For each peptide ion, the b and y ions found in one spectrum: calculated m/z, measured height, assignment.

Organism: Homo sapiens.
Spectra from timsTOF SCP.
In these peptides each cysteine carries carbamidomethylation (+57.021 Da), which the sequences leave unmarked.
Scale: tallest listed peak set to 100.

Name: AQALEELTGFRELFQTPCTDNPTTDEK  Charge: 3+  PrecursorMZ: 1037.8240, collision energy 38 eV
384.224   48 b4
391.182   100 y3
492.230   36 y4
513.267   47 b5
593.278   33 y5
639.269   98 y11^2
642.309   49 b6
673.341   62 b12^2
689.793   49 y12^2
690.330   49 y6
729.883   46 b13^2
753.822   52 y13^2
755.393   13 b7
803.417   73 b14^2
804.373   63 y7
827.357   52 y14^2
856.441   76 b8
867.446   73 b15^2
883.899   30 y15^2
913.463   39 b9
917.970   53 b16^2
919.400   38 y8
1020.448   18 y9
1026.471   61 y17^2
1046.512   55 b18^2
1100.005   11 y18^2
1154.549   25 b20^2
1179.039   14 y20^2
1180.479   18 y10
1216.632   28 b11
1277.531   22 y11
1345.675   6 b12
1364.624   43 y23^2
1378.579   22 y12
1506.638   31 y13

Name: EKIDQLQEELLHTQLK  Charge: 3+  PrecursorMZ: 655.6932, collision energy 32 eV
260.197   32 y2
364.203   54 b6^2
370.227   57 y6^2
371.229   25 b3
388.255   39 y3
426.769   64 y7^2
486.256   45 b4
489.303   47 y4
555.811   55 y9^2
557.275   43 b9^2
614.314   48 b5
619.841   24 y10^2
626.362   54 y5
676.383   66 y11^2
727.398   52 b6
739.446   36 y6
740.412   38 y12^2
789.412   45 b13^2
797.925   100 y13^2
852.530   15 y7
853.441   52 b14^2
854.467   46 y14^2
855.457   18 b7
981.573   36 y8
984.500   20 b8
1110.615   21 y9
1113.542   21 b9
1238.674   18 y10

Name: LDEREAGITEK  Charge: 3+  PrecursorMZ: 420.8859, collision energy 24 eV
377.203   42 y3
516.770   39 y9^2
547.309   17 y5
574.283   100 y10^2
618.346   19 y6
643.305   17 b5
714.342   9 b6
771.363   19 b7

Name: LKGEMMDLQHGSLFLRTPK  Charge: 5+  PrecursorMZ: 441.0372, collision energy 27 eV
307.703   78 y5^2
345.213   64 y3
428.250   46 b4
501.314   60 y4
509.806   81 y9^2
559.291   71 b5
578.335   79 y10^2
592.284   100 b10^2
614.398   46 y5
642.365   62 y11^2
698.907   77 y12^2
761.467   36 y6
874.551   34 y7
961.583   36 y8
1018.604   49 y9

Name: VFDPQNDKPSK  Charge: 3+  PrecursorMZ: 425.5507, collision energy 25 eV
331.198   55 y3
362.171   19 b3
457.241   100 y8^2
459.224   7 b4
459.293   28 y4
514.754   39 y9^2
574.320   51 y5
588.288   26 y10^2
688.362   16 y6
816.421   22 y7
913.474   25 y8
1028.501   7 y9

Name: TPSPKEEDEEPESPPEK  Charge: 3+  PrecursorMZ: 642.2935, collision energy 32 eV
392.198   56 y7^2
470.261   100 y4
507.225   58 b9^2
521.240   84 y9^2
686.336   58 y6
728.310   60 b13^2
783.388   20 y7
912.431   7 y8
1013.442   20 b9
1142.485   28 b10

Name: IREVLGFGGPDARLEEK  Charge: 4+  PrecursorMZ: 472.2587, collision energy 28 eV
276.155   45 y2
373.214   85 y6^2
399.235   50 b3
405.198   56 y3
479.254   48 y8^2
498.303   92 b4
507.764   90 y9^2
536.275   100 y10^2
611.388   57 b5
638.320   59 y12^2
668.409   54 b6
741.415   66 b14^2
745.420   51 y6
860.447   35 y7
929.520   75 b9
957.500   40 y8
1014.521   32 y9

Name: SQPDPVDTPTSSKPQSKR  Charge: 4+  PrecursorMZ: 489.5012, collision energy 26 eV
216.098   6 b2
303.214   26 y2
308.182   29 y5^2
313.151   37 b3
390.246   21 y3
428.178   21 b4
459.262   53 y8^2
509.786   35 y9^2
518.305   18 y4
525.230   32 b5
558.312   49 y10^2
608.836   28 y11^2
615.357   100 y5
624.299   17 b6
666.349   46 y12^2
715.884   14 y13^2
743.452   26 y6
764.410   31 y14^2
821.923   23 y15^2
830.484   27 y7
840.373   17 b8
917.516   24 y8
1018.564   29 y9
1115.617   19 y10

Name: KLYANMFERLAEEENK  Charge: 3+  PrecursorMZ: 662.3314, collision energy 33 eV
242.186   22 b2
261.156   17 y2
390.198   26 y3
405.250   33 b3
476.287   32 b4
519.241   8 y4
632.812   42 y10^2
633.837   27 b10^2
648.284   38 y5
698.332   16 y11^2
721.370   20 b6
733.877   36 b12^2
755.354   26 y12^2
790.872   12 y13^2
798.398   29 b13^2
832.405   31 y7
862.919   14 b14^2
872.404   100 y14^2
919.941   42 b15^2
928.946   26 y15^2
988.506   22 y8
1117.548   7 y9